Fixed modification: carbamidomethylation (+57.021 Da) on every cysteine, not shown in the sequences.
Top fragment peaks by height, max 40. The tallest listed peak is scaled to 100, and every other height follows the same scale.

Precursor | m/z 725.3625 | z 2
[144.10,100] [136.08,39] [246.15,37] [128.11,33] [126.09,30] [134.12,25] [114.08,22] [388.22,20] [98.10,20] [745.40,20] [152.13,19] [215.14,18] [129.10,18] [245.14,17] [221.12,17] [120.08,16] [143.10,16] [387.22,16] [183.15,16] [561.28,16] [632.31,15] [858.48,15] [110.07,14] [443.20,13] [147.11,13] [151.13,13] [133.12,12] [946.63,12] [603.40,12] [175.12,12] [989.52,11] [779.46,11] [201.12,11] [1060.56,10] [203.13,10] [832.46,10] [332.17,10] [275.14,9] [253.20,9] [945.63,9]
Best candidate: EM(ox)IAMLLAGGQGSR (0.90)
Mods: oxidation on M2 | Molecular formula: C59H104N18O20S2 | Monoisotopic mass: 1448.7116 Da | Precursor error: -0.8 ppm | Intensity explained: 15% | Cleavages seen: 7 of 13 | Precursor neutral mass: 1448.710 Da
Annotated peaks: y1 = 175.12, y6 = 561.28, y7 = 632.31, y8 = 745.40, y9 = 858.48, y10 = 989.52, y11 = 1060.56, b4-H2O = 443.20

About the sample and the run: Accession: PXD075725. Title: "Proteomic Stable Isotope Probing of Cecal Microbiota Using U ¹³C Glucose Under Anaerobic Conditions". Experimental condition: organism: mouse cecal microbiota; treatment: 100% U-13C glucose labelling; medium: deoxygenated M9 medium with 0.3 g/L sodium thioglycolate; setting: anaerobic incubation. Proteolysis was carried out with trypsin. Fragmentation: HCD; instrument: Orbitrap Fusion Lumos.